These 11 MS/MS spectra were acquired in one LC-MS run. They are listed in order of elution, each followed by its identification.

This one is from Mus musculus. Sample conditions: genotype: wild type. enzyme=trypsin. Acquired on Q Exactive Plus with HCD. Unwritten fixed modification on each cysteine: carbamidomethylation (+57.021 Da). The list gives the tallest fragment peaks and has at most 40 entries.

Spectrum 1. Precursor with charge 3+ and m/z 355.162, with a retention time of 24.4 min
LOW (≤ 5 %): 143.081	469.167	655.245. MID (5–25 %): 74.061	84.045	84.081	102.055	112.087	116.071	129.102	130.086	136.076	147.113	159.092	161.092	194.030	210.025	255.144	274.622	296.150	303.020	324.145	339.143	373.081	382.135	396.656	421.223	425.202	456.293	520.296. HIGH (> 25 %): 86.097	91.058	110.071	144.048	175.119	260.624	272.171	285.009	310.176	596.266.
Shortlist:
#1 HWSHEDPR (confidence 0.99)
Fragment matches:
ion	m/z
Imm-E-H2O	84.045
Imm-E	102.055
Imm-H	110.071
Imm-R-NH3	112.087
Imm-W	159.092
y1	175.119
y2-NH3	255.144
y2	272.171
b4++	274.622
a2	296.150
b2	324.145
b5++	339.143
internal HED	382.135
b6++	396.656
internal SHED	469.167

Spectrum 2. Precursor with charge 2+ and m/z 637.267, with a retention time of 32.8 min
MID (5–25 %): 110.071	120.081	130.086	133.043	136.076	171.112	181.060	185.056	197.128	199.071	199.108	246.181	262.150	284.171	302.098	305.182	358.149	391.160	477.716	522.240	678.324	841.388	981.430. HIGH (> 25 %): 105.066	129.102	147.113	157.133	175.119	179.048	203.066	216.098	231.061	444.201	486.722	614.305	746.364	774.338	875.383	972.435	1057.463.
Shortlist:
#1 DDAPTCGICHK (confidence 0.99)
Fragment matches:
ion	m/z
Imm-H	110.071
y1-H2O	129.102
y1-NH3	130.086
Imm-C(cam)	133.043
y1	147.113
internal GI	171.112
internal PT	199.108
a2	203.066
b2	231.061
y2	284.171
b3	302.098
y3	444.201
y8-H2O++	477.716
y8++	486.722
y9++	522.240
y5	614.305
y6	774.338
y7	875.383
y8	972.435

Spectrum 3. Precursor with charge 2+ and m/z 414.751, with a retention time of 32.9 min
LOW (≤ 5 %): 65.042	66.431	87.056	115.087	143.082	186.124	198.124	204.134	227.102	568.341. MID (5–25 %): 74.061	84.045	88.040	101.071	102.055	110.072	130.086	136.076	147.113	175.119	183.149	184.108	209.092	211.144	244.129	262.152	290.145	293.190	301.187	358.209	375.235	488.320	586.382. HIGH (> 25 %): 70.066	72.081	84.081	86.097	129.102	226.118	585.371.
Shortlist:
#1 DKPLISR (confidence 0.99)
Fragment matches:
ion	m/z
Imm-P	70.066
Imm-K-NH3	84.081
Imm-L/I	86.097
a1	88.040
y1	175.119
internal PL-CO	183.149
internal PL	211.144
b2-H2O	226.118
b2-NH3	227.102
b2	244.129
y2	262.152
y5++	293.190
y3-NH3	358.209
y3	375.235
y4	488.320
y5-NH3	568.341
y5	585.371

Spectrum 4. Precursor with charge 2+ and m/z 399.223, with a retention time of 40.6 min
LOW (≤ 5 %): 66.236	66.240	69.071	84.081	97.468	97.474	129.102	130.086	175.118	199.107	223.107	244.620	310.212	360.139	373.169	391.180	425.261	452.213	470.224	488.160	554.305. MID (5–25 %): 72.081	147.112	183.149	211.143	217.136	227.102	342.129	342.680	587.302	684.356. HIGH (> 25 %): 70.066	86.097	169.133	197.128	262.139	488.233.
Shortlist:
#1 IPVPEDK (confidence 0.99)
Fragment matches:
ion	m/z
Imm-P	70.066
Imm-V	72.081
Imm-K-NH3	84.081
Imm-L/I	86.097
y1-H2O	129.102
y1-NH3	130.086
y1	147.112
internal PV-CO	169.133
a2	183.149
internal PV	197.128
internal PE-CO	199.107
b2	211.143
internal PE	227.102
y4++	244.620
y2	262.139
b3	310.212
internal PED	342.129
y6++	342.680
y3-H2O	373.169
y3	391.180
y4-H2O	470.224
y4	488.233
y5	587.302
y6	684.356

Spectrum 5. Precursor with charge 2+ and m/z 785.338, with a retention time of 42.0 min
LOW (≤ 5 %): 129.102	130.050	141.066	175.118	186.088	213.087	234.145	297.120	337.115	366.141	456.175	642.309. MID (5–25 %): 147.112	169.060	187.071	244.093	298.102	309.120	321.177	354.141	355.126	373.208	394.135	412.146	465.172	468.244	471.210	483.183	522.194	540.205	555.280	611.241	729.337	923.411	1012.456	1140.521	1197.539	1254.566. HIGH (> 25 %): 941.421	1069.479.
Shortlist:
#1 EGEGGAGAPDSSSFSSK (confidence 0.99)
Fragment matches:
ion	m/z
y1-H2O	129.102
y1	147.112
b2-H2O	169.060
internal GGA	186.088
b2	187.071
internal PD	213.087
y2	234.145
internal GEG	244.093
b3-H2O	298.102
y3	321.177
b4-H2O	355.126
b5-H2O	412.146
y4	468.244
y9++	471.210
b6-H2O	483.183
b7-H2O	540.205
y5	555.280
b8-H2O	611.241
y6	642.309
y7	729.337
y9-H2O	923.411
y9	941.421
y10	1012.456
y11	1069.479
y12	1140.521
y13	1197.539
y14	1254.566

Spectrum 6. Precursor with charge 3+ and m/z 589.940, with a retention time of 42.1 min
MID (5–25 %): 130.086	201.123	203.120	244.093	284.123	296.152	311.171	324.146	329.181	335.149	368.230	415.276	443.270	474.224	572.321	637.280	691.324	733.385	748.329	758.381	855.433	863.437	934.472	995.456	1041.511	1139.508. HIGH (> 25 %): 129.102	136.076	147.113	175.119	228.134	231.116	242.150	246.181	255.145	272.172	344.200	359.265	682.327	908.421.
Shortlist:
#1 VQLCGAGSSPEPEHGSR (confidence 0.90)
Fragment matches:
ion	m/z
y1	175.119
b2	228.134
y6	682.327
y8	908.421
y9	995.456
y11	1139.508

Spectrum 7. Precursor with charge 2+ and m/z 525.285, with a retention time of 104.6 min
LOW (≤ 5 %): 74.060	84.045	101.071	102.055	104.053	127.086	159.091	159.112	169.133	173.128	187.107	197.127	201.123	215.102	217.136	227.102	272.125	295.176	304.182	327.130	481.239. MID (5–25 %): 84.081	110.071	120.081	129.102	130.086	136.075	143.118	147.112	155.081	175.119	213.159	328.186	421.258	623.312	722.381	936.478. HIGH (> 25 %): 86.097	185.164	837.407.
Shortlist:
#1 IVDVSDVFR (confidence 0.99)
Fragment matches:
ion	m/z
Imm-L/I	86.097
Imm-F	120.081
internal VS-CO	159.112
y1	175.119
a2	185.164
internal VS	187.107
b2	213.159
internal VD	215.102
b3	328.186
y3	421.258
y5	623.312
y6	722.381
y7	837.407
y8	936.478

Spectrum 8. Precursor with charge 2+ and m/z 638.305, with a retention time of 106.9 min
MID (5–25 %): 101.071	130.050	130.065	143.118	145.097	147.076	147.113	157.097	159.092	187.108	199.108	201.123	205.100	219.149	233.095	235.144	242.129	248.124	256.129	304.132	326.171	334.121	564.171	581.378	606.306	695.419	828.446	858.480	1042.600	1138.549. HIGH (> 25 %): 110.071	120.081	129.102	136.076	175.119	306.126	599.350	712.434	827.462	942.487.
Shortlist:
#1 M[Oxidation]WDDLPEVVR (confidence 0.98)
Fragment matches:
ion	m/z
Imm-W	159.092
y1	175.119
a2	306.126
internal DLP	326.171
b2	334.121
b4	564.171
y5	599.350
p-CH4SO++	606.306
y6	712.434
y7	827.462
y8	942.487
Probable second peptide in the scan: TMALYNPIPVR/2 at m/z 637.85, with b2 233.095, b3 304.132, y5 581.378, y6 695.419, y7 858.480, y9 1042.600

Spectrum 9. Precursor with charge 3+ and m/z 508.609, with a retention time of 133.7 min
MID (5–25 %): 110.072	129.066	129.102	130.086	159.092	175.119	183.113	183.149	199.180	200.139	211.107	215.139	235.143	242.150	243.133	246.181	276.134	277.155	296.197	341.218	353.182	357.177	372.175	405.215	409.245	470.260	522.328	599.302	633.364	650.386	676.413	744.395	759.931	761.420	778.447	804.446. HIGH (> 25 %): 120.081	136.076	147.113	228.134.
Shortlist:
#1 LNLEEFQQLYVK (confidence 0.99)
Fragment matches:
ion	m/z
Imm-F	120.081
y1-H2O	129.102
y1-NH3	130.086
Imm-Y	136.076
y1	147.113
a2	200.139
b2-NH3	211.107
internal LE-CO	215.139
b2	228.134
internal QL	242.150
internal LE	243.133
y2	246.181
internal FQ	276.134
internal LY	277.155
b3	341.218
internal NLE	357.177
internal LEE	372.175
internal QLY	405.215
y3	409.245
b4	470.260
y4	522.328
b5	599.302
y5-NH3	633.364
y5	650.386
y6-NH3	761.420
y6	778.447

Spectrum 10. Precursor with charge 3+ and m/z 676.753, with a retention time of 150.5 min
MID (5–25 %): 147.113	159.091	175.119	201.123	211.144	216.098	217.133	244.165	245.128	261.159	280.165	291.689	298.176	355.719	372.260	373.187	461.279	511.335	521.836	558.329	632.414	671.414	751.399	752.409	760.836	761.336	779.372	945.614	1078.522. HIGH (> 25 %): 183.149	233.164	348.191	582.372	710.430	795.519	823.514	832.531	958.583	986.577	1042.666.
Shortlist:
#1 RLQIAQLYPISIFIKPK (confidence 0.99)
Fragment matches:
ion	m/z
y1	147.113
internal PI-CO	183.149
internal IS	201.123
internal PI	211.144
internal IF-CO	233.164
y2	244.165
internal IF	261.159
internal PIS-H2O	280.165
b5++	291.689
internal PIS	298.176
internal SIF	348.191
b6++	355.719
y3	372.260
internal ISIF	461.279
b4	511.335
y9++	521.836
internal PISIF	558.329
b5	582.372
y5	632.414
internal PISIFI	671.414
b6	710.430
a7	795.519
b7	823.514
y7	832.531
y8	945.614
a8	958.583
b8	986.577
y9	1042.666

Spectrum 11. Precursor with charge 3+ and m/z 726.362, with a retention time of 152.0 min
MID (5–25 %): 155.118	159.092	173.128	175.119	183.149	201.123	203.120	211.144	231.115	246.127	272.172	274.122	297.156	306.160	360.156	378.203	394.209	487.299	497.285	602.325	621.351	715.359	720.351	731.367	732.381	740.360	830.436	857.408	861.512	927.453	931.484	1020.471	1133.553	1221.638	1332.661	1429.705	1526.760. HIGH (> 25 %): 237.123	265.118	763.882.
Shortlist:
#1 TYICLPPAQLYHWVEMR (confidence 0.99)
Fragment matches:
ion	m/z
Imm-W	159.092
y1	175.119
internal LP-CO	183.149
internal LP	211.144
a2	237.123
internal IC-CO	246.127
b2	265.118
internal IC	274.122
internal PAQ	297.156
y2	306.160
internal VEM	360.156
b3	378.203
internal PPAQ	394.209
y11++	715.359
y5	720.351
y12++	763.882
y6	857.408
b15-H2O++	927.453
y7	1020.471
y8	1133.553
y10	1332.661
y11	1429.705
y12	1526.760